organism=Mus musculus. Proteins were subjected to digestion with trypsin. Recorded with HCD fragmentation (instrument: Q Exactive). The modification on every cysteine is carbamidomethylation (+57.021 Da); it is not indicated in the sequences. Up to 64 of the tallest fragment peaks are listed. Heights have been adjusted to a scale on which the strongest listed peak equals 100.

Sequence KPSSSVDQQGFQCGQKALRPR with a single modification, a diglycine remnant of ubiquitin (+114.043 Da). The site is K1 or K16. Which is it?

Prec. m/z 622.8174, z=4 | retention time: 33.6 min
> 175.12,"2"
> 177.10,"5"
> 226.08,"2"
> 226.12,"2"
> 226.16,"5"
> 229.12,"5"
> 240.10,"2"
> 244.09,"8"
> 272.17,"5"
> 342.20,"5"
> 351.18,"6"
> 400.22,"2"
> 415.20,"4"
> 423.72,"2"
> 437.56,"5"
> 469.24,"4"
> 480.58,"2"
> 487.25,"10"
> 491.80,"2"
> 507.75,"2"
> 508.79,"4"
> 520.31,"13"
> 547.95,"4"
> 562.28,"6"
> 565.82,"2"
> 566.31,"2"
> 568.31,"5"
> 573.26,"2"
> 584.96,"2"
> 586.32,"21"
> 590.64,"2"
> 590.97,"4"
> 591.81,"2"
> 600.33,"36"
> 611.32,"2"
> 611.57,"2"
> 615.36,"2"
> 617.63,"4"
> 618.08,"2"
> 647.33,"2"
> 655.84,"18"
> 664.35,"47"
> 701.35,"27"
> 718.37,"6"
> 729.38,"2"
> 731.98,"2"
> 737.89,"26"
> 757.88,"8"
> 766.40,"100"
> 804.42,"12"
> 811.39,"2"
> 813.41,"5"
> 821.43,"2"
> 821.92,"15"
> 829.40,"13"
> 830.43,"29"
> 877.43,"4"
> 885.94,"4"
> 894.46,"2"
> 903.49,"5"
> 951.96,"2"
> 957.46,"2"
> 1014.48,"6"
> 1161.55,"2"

The signal assigned to y9++ at 600.33, y10++ at 664.35 and y12++ at 766.40 is compatible with K16 and not with K1. The modification resides on K16; written in full, KPSSSVDQQGFQCGQK[+114.0429]ALRPR.

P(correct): 99%
Fragment matches: 175.12 = y1+, 272.17 = y2+, 491.80 = y7++, 520.31 = y8++, 600.33 = y9++, 664.35 = y10++, 737.89 = y11++, 766.40 = y12++, 830.43 = y13++, 894.46 = y14++, 951.96 = y15++, 226.16 = b2+, 400.22 = b4+, 487.25 = b5+, 586.32 = b6+, 701.35 = b7+, 351.18 = b7++, 829.40 = b8+, 415.20 = b8++, 957.46 = b9+, 1014.48 = b10+, 507.75 = b10++, 1161.55 = b11+, 591.81 = y9-NH3++, 655.84 = y10-NH3++, 729.38 = y11-NH3++, 757.88 = y12-NH3++, 821.92 = y13-NH3++, 885.94 = y14-NH3++, 469.24 = b5-H2O+, 568.31 = b6-H2O+, 811.39 = b8-H2O+, 244.09 = internal-DQ